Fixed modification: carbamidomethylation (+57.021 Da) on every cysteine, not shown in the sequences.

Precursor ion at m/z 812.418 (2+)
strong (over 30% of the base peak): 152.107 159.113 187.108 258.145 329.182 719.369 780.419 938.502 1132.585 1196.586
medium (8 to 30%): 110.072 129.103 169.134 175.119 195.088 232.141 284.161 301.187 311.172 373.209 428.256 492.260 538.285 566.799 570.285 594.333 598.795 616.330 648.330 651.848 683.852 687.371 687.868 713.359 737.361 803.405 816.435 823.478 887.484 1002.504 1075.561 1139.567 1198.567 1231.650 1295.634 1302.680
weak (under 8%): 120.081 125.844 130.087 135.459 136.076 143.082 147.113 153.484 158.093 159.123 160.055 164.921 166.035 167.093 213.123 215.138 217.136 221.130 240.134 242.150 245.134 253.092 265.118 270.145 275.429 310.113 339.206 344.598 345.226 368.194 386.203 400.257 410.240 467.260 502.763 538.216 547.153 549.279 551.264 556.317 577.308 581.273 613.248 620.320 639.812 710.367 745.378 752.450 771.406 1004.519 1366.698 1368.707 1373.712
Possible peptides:
1. SVAAVGHDAK[+68.0262]QM[+15.9949]LGR | almost certain
Modified residues: crotonylation on K10 and oxidation on M12
Monoisotopic mass: 1622.8199 Da
Matched intensity: 80%
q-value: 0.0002
Protein's organism: Escherichia coli
Order not fixed by the main ion series: S1-V2
Peak labels: 110.07 is imm(H), 143.08 is AA internal, 158.09 is y1-NH3, 159.11 is a2, 167.09 is GH-CO internal, 175.12 is y1, 187.11 is b2, 195.09 is GH internal, 232.14 is y2, 240.13 is b3-H2O, 242.15 is VAA internal, 253.09 is HD internal, 258.15 is b3, 301.19 is a4, 310.11 is GHD internal, 311.17 is b4-H2O, 329.18 is b4, 345.23 is y3, 400.26 is a5, 410.24 is b5-H2O, 428.26 is b5, 467.26 is b6-H2O, 492.26 is y4, 502.76 is b10^2+, 538.29 is y9-CH4SO^2+, 556.32 is y5-CH4SO, 566.80 is b11^2+, 570.29 is y9^2+, 598.80 is y10^2+, 616.33 is y11-CH4SO^2+, 620.32 is y5, 639.81 is y11-NH3^2+, 648.33 is y11^2+, 651.85 is y12-CH4SO^2+, 683.85 is y12^2+, 687.37 is y13-CH4SO^2+, 687.87 is y13-CH4SO^2+ isotope, 710.37 is y13-H2O^2+, 719.37 is y13^2+, 737.36 is b8, 780.42 is parent-CH4SO^2+, 803.41 is parent-H2O^2+, 816.44 is y6, 823.48 is y7-CH4SO, 887.48 is y7, 938.50 is y8-CH4SO, 1002.50 is y8, 1004.52 is b10, 1075.56 is y9-CH4SO, 1132.59 is b11, 1139.57 is y9, 1196.59 is y10, 1231.65 is y11-CH4SO, 1366.70 is y12

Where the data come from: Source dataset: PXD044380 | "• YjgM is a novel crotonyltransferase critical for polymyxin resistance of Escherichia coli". Organism(s): Escherichia coli. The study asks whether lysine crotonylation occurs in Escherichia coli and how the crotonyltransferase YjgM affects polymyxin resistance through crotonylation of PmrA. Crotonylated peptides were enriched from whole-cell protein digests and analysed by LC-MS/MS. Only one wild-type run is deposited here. Conditions of this sample: material: whole-cell protein; genotype: wild type; extract: crotonyl-lysine peptide enrichment. Digested with trypsin. Instrument and fragmentation method: Q Exactive, HCD.